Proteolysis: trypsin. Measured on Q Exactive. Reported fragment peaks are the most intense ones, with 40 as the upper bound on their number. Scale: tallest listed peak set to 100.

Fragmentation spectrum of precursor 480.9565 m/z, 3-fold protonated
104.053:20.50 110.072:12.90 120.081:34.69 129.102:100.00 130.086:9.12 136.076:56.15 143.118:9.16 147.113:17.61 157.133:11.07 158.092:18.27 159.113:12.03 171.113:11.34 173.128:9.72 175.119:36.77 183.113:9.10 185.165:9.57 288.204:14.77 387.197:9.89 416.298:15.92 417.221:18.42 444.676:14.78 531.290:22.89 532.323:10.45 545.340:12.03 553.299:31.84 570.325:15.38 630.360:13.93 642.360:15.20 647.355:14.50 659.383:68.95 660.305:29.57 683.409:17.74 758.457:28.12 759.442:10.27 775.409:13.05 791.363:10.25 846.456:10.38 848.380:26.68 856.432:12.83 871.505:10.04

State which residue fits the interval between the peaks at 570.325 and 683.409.
Delta = 113.084; match: leucine or isoleucine (L/I) (residue mass 113.084).

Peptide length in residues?
Length: 12 residues.

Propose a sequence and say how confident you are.
KIVDNIVNEIRK (confidence 0.99)

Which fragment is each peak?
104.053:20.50[none] 110.072:12.90[none] 120.081:34.69[none] 129.102:100.00[y1-H2O] 130.086:9.12[y1-NH3] 136.076:56.15[none] 143.118:9.16[none] 147.113:17.61[y1] 157.133:11.07[none] 158.092:18.27[none] 159.113:12.03[none] 171.113:11.34[none] 173.128:9.72[none] 175.119:36.77[none] 183.113:9.10[none] 185.165:9.57[none] 288.204:14.77[none] 387.197:9.89[none] 416.298:15.92[y3] 417.221:18.42[none] 444.676:14.78[none] 531.290:22.89[none] 532.323:10.45[none] 545.340:12.03[y4] 553.299:31.84[b5-NH3] 570.325:15.38[b5] 630.360:13.93[none] 642.360:15.20[y5-NH3] 647.355:14.50[none] 659.383:68.95[y5] 660.305:29.57[none] 683.409:17.74[b6] 758.457:28.12[y6] 759.442:10.27[none] 775.409:13.05[none] 791.363:10.25[none] 846.456:10.38[none] 848.380:26.68[none] 856.432:12.83[none] 871.505:10.04[none]

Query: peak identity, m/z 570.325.
m/z 570.325 corresponds to b5, i.e. the first 5 residues (KIVDN), charge 1+.

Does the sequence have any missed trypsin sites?
It contains 2, located after K1 and R11.